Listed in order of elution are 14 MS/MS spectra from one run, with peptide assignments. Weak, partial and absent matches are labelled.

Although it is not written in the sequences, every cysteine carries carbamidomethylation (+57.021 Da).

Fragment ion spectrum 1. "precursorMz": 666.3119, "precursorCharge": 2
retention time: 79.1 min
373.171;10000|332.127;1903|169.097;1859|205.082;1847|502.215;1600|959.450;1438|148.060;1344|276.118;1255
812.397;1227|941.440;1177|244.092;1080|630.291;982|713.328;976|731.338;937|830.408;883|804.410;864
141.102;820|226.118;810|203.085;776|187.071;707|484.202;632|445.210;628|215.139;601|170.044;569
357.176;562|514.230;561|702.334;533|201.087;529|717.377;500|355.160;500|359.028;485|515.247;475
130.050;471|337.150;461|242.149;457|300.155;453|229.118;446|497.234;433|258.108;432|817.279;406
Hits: {"MAEIGQTVEPAGE": 0.99}
PTMs: none | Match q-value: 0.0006 | Precursor neutral mass: 1330.609 Da
Ion assignments: 130.05 = y1-H2O, 141.10 = internal-PA-CO, 148.06 = y1, 169.10 = internal-PA, 187.07 = y2-H2O, 201.09 = internal-AE, 203.09 = b2, 205.08 = y2, 226.12 = internal-PAG, 229.12 = internal-VE, 258.11 = y3-H2O, 276.12 = y3, 300.16 = internal-EIG, 332.13 = b3, 355.16 = y4-H2O, 373.17 = y4, 445.21 = b4, 484.20 = y5-H2O, 502.22 = y5, 630.29 = b6, 702.33 = y7, 713.33 = b7-H2O, 731.34 = b7, 812.40 = b8-H2O, 830.41 = b8, 941.44 = b9-H2O, 959.45 = b9

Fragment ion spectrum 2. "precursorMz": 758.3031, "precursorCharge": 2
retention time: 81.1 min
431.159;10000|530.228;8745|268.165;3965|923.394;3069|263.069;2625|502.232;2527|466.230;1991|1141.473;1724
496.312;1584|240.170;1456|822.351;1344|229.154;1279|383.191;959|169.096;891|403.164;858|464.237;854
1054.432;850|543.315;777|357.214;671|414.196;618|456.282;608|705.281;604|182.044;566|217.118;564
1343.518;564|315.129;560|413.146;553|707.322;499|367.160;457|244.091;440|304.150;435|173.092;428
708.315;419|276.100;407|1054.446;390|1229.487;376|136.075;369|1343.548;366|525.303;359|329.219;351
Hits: {"ATDSSMTDNESETK": 0.90}
PTMs: none | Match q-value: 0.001 | Precursor neutral mass: 1514.592 Da
Ion assignments: 173.09 = b2, 403.16 = y7-NH3++, 464.24 = y4, 707.32 = y6, 822.35 = y7, 923.39 = y8, 1054.43 = y9, 1141.47 = y10, 1343.52 = y12

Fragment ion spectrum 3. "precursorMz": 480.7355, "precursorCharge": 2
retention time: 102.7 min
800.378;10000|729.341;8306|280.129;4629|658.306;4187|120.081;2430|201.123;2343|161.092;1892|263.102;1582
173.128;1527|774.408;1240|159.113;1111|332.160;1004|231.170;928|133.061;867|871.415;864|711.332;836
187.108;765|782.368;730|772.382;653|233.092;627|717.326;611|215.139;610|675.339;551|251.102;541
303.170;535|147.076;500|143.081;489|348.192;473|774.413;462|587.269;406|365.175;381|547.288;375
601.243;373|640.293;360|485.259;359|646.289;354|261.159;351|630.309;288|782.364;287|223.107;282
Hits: {"KAEEEAAAAA": 0.99}
PTMs: none | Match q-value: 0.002 | Precursor neutral mass: 959.456 Da
Ion assignments: 143.08 = y2-H2O, 161.09 = y2, 365.18 = b7++, 587.27 = b5, 630.31 = a6, 640.29 = b6-H2O, 658.31 = b6, 711.33 = b7-H2O, 729.34 = b7, 772.38 = a8, 782.37 = b8-H2O, 800.38 = b8, 871.42 = b9

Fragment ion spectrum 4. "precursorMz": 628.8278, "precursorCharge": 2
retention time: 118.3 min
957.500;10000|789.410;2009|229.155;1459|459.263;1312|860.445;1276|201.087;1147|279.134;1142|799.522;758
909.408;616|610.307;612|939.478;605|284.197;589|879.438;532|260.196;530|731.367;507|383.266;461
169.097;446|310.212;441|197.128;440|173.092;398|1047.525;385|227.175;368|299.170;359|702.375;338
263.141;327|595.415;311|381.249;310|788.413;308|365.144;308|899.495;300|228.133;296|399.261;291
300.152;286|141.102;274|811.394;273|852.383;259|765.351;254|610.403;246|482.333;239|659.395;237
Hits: {"EAVPASAQDQLK": 0.99}
PTMs: none | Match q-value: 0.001 | Precursor neutral mass: 1255.641 Da
Ion assignments: 141.10 = internal-PA-CO, 169.10 = internal-PA, 173.09 = a2, 197.13 = internal-VP, 201.09 = b2, 260.20 = y2, 300.15 = b3, 702.38 = y6, 789.41 = y7, 860.45 = y8, 939.48 = y9-H2O, 957.50 = y9

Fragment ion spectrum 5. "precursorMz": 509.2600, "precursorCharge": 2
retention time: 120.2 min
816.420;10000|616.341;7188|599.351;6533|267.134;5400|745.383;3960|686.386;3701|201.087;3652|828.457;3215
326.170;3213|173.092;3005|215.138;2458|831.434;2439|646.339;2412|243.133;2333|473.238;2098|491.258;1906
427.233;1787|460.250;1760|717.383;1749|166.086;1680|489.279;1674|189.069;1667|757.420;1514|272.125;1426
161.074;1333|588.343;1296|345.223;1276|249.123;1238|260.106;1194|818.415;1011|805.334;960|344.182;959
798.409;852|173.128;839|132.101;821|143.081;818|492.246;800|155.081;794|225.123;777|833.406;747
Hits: {"GMAASPGAAVGK via the M+1 peak": 0.55}
Precursor neutral mass: 1016.505 Da (M+1 peak)
Ion assignments: 161.07 = a2, 189.07 = b2, 260.11 = b3, 599.35 = y7, 686.39 = y8, 757.42 = y9, 828.46 = y10

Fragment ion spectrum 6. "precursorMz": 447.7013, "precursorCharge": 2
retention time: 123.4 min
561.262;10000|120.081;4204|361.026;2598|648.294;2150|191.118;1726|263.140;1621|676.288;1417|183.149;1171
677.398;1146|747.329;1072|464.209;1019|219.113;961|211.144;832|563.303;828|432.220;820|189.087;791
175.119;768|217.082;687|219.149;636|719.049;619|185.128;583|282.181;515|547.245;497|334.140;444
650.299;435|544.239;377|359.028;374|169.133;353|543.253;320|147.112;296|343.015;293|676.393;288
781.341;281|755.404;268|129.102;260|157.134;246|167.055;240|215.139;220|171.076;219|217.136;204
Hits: {"FADPSSDR": 0.99}
PTMs: none | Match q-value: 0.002 | Precursor neutral mass: 893.388 Da
Ion assignments: 120.08 = imm F, 175.12 = y1, 191.12 = a2, 219.11 = b2, 334.14 = b3, 464.21 = y4, 543.25 = y5-H2O, 544.24 = y5-NH3, 561.26 = y5, 676.29 = y6, 747.33 = y7

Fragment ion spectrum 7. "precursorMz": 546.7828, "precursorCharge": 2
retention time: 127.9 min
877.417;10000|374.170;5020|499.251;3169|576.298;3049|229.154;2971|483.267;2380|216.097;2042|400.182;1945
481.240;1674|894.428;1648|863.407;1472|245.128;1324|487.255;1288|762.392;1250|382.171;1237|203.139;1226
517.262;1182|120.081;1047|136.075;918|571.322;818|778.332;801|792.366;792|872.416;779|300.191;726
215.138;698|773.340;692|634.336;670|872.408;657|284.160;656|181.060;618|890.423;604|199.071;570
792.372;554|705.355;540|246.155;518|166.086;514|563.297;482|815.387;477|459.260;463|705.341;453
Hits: {"SQTTVPFEIA": 0.65}
Precursor neutral mass: 1091.551 Da
Ion assignments: 120.08 = imm F, 199.07 = b2-NH3, 203.14 = y2, 216.10 = b2, 374.17 = internal-PFE, 400.18 = b4-H2O, 487.26 = internal-PFEI, 499.25 = b5-H2O, 517.26 = b5, 576.30 = y5, 872.42 = b8-H2O, 890.42 = b8

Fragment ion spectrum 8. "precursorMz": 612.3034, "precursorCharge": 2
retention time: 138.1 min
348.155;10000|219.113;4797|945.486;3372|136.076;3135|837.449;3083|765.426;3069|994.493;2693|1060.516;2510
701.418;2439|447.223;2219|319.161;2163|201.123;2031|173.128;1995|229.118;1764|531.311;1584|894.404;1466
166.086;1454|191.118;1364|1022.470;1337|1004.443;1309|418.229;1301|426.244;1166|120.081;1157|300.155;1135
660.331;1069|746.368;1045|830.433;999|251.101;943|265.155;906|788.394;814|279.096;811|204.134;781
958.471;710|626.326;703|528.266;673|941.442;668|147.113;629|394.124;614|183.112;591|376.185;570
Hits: {"VEGGDPLEPGPR via the M+1 peak": 0.70}
Precursor neutral mass: 1222.592 Da (M+1 peak)
Ion assignments: 201.12 = a2, 229.12 = b2, 426.24 = y4, 765.43 = y7, 994.49 = y10

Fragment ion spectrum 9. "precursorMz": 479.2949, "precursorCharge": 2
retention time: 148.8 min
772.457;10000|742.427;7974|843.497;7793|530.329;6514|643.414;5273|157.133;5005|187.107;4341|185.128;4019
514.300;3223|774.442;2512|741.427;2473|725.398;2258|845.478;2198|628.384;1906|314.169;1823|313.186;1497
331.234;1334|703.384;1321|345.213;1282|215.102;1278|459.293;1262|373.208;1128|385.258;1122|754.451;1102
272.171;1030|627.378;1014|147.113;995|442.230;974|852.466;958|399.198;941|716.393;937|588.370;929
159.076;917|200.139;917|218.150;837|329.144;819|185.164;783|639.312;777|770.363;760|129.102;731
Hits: {"LAEIAQIAK via the M+1 peak": 0.99}
PTMs: none | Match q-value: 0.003 | Precursor neutral mass: 956.575 Da (M+1 peak)
Ion assignments: 129.10 = y1-H2O, 147.11 = y1, 157.13 = a2, 185.13 = b2, 200.14 = y2-H2O, 218.15 = y2, 313.19 = internal-IAQ, 314.17 = b3, 331.23 = y3, 442.23 = internal-EIAQ, 459.29 = y4, 530.33 = y5, 643.41 = y6, 754.45 = y7-H2O, 772.46 = y7, 843.50 = y8

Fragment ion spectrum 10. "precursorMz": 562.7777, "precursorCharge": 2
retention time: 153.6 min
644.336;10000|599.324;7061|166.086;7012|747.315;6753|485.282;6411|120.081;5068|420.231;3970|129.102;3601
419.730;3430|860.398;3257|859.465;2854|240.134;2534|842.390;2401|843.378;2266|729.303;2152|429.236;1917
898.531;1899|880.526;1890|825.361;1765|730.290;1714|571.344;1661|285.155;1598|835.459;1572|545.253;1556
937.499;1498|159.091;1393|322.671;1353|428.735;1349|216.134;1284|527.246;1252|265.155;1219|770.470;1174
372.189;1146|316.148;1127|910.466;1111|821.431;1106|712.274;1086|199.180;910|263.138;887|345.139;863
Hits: {"TNESLSDLVF": 0.99}
PTMs: none | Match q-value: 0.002 | Precursor neutral mass: 1123.541 Da
Ion assignments: 120.08 = imm F, 166.09 = y1, 265.16 = y2, 316.15 = internal-LSD, 345.14 = b3, 429.24 = internal-LSDL, 527.25 = b5-H2O, 545.25 = b5, 729.30 = b7-H2O, 730.29 = b7-NH3, 747.32 = b7, 842.39 = b8-H2O, 843.38 = b8-NH3, 860.40 = b8

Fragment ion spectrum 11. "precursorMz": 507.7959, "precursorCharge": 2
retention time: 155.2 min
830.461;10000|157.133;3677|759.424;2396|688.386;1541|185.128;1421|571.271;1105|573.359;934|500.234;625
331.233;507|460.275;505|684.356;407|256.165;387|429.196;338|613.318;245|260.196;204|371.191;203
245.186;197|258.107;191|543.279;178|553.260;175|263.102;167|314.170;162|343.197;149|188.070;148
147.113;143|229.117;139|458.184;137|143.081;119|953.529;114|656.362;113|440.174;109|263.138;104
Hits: {"AIAADIEALK": 0.99}
PTMs: none | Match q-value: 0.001 | Precursor neutral mass: 1013.577 Da
Ion assignments: 143.08 = internal-AA, 147.11 = y1, 157.13 = a2, 185.13 = b2, 229.12 = internal-DI, 256.17 = b3, 258.11 = internal-AAD, 260.20 = y2, 314.17 = internal-IEA, 331.23 = y3, 371.19 = internal-IAAD, 429.20 = internal-ADIE, 460.28 = y4, 573.36 = y5, 656.36 = a7, 684.36 = b7, 688.39 = y6, 759.42 = y7, 830.46 = y8

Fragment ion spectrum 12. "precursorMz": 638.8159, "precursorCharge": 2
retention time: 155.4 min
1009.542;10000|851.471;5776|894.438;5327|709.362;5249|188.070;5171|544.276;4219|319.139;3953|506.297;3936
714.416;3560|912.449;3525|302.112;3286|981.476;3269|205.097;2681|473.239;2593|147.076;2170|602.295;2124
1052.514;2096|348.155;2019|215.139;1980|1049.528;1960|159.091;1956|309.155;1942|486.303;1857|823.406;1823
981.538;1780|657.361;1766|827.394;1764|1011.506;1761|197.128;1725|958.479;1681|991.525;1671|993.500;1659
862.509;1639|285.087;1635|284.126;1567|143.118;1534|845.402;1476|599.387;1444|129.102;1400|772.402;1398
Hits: {"ATEPVFEAINW": 0.85}
PTMs: none | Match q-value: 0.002 | Precursor neutral mass: 1275.617 Da
Ion assignments: 159.09 = imm W, 205.10 = y1, 284.13 = b3-H2O, 302.11 = y2-NH3, 319.14 = y2, 827.39 = b8-H2O, 845.40 = b8, 958.48 = b9

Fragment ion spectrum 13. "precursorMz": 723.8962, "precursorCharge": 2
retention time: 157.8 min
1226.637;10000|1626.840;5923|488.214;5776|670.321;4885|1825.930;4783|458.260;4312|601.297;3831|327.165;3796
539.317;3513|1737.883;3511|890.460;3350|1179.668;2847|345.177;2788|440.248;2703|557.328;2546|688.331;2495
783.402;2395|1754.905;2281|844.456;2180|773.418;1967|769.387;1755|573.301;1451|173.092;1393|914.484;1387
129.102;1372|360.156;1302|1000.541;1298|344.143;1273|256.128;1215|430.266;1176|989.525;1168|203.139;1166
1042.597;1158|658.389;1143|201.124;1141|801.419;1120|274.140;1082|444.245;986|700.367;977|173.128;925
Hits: {"TATAIVPDFQLSLA": 0.90}
PTMs: none | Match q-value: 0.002 | Precursor neutral mass: 1445.778 Da
Ion assignments: 173.09 = b2, 203.14 = y2, 256.13 = b3-H2O, 274.14 = b3, 327.17 = b4-H2O, 345.18 = b4, 360.16 = internal-PDF, 430.27 = a5, 440.25 = b5-H2O, 458.26 = b5, 488.21 = internal-PDFQ, 539.32 = b6-H2O, 557.33 = b6, 601.30 = internal-PDFQL, 688.33 = internal-PDFQLS, 890.46 = y8, 989.53 = y9, 1226.64 = b12-H2O

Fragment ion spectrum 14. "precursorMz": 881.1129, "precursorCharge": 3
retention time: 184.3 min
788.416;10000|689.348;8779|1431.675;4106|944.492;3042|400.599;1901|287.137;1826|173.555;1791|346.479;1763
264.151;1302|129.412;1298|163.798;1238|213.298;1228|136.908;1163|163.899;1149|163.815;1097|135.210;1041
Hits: {"ANTILEIEVGAVGGEEDGVVGEINEK": 0.60}
Precursor neutral mass: 2640.317 Da
Ion assignments: 287.14 = b3, 689.35 = y6, 788.42 = y7, 944.49 = y9, 1431.68 = y14

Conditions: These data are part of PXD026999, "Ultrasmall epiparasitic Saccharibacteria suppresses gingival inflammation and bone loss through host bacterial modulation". The sample originates from Schaalia odontolytica. Cells grown 24 h in BHI; SDS boiling, freeze-thaw and washes to purify cell walls; mutanolysin release of cell wall proteins; FASP trypsin digestion; C18 cleanup; nanoLC-MS/MS on Orbitrap Fusion. The sample: material: cell wall; medium: brain heart infusion (BHI) broth; time: 24 h growth; extract: mutanolysin-released cell wall proteins. Digest: trypsin. Analysis was carried out on Orbitrap Fusion.